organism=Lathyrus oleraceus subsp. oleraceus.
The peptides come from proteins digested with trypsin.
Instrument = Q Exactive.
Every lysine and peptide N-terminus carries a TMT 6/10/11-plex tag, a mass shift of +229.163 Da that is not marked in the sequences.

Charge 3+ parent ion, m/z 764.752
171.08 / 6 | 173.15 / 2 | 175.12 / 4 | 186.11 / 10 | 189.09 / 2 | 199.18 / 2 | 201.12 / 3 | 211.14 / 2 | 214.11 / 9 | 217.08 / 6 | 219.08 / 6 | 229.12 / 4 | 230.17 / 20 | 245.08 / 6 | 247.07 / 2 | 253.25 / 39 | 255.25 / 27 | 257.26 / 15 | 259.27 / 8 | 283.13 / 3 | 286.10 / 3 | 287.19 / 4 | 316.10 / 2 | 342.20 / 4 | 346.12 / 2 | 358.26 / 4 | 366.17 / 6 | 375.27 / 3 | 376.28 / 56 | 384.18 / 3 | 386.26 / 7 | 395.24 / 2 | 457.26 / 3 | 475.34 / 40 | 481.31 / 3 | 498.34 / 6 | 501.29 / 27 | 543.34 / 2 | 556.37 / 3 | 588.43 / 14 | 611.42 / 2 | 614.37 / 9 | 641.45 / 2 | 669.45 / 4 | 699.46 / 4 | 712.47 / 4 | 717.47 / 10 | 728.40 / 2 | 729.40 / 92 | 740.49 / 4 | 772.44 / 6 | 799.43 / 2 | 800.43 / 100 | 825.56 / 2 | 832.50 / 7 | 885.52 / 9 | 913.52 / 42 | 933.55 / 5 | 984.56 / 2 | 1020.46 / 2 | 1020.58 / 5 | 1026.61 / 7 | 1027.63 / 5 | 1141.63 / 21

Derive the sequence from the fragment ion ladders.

The precursor at m/z 764.752 with charge 3+ has a neutral mass of 2291.234 Da.

y-ion series, C-terminus onward, starting at 19.018 (water plus a proton):
y1 376.28: +357.26 = K(+229.16)
y2 475.34: +99.06 = V
y3 588.43: +113.09 = L/I
y4 717.47: +129.04 = E
y5 832.50: +115.03 = D
y6 933.55: +101.05 = T
y7 1020.58: +87.03 = S
Subtract the last y ion from the whole peptide (MH+): 1271.66 = an unresolved gap

For the b series, read from the N-terminus and start from a proton (1.007):
b1 287.19: +286.18 = G with the terminal +229.16
b2 386.26: +99.07 = V
b3 501.29: +115.03 = D
b4 614.37: +113.08 = L/I
b5 729.40: +115.03 = D
b6 800.43: +71.03 = A
b7 913.52: +113.09 = L/I
b9 1141.63: +228.11 = a gap that could be D + L/I, or E + V, or M + P

From b 1141.63, y 1020.58 and the neutral mass: 131.04 = M

Sequence with mass gaps: GVDLDAL[228.11]MSTDELVK. Read L as L or I.

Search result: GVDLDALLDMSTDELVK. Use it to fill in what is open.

- LD: calculated 228.111, observed 228.11
Whole peptide: calculated 2291.234 Da, measured 2291.234.

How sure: 99%
Annotation:
m/z 171.08: int. ST-H2O
m/z 189.09: int. ST
m/z 201.12: int. DL-CO
m/z 217.08: int. TD
m/z 219.08: int. MS
m/z 229.12: int. DL
m/z 230.17: cleaved tag
m/z 245.08: int. DE
m/z 247.07: int. DM
m/z 287.19: b_1+
m/z 342.20: int. LLD
m/z 346.12: int. TDE
m/z 358.26: a_2+
m/z 376.28: y_1+
m/z 386.26: b_2+
m/z 475.34: y_2+
m/z 501.29: b_3+
m/z 588.43: y_3+
m/z 614.37: b_4+
m/z 699.46: y_4-H2O+
m/z 717.47: y_4+
m/z 729.40: b_5+
m/z 772.44: a_6+
m/z 800.43: b_6+
m/z 832.50: y_5+
m/z 885.52: a_7+
m/z 913.52: b_7+
m/z 933.55: y_6+
m/z 1020.58: y_7+
m/z 1141.63: b_9+